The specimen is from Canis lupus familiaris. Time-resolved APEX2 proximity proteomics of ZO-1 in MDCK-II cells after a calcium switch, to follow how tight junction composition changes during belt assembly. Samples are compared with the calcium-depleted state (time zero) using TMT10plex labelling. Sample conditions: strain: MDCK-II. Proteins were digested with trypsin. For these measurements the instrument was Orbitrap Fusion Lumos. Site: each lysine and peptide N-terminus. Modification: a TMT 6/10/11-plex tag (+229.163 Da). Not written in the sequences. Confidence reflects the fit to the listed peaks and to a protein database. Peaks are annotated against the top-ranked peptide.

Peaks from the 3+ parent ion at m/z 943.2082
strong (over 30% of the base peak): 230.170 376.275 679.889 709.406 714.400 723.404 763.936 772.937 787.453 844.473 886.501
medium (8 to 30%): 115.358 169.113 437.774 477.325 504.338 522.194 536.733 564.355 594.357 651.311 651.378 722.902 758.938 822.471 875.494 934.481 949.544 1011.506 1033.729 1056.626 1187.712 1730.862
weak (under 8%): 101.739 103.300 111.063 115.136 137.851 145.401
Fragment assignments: 376.275 y1 +K | 504.338 y2 +Q | 787.453 y5 +PGE | 844.473 y6 +G | 1056.626 y8 +LV | 763.936 y13++ | 437.774 b4++ | 1187.712 b7 +LAE | 594.357 b7++ | 651.378 b8++ +N | 679.889 b9++ +G | 723.404 b10++ +S | 772.937 b11++ +V | 822.471 b12++ +V | 886.501 b13++ +Q | 714.400 b10-H2O++ | 230.170 whole tag
Ranked matches:
  TKGELAENGSVVQLVGPGEQK: 0.99
Elemental formula: C115[13C]12H214N29[15N]3O39
Error: -1.1 ppm
Share of listed intensity explained: 73%
Cleavages seen: 12 of 20
Taxon: Canis lupus
Measured neutral mass: 2826.603 Da
Residues whose order the peaks leave open: T1-E4, L5-E7, L14-V15, P17-E19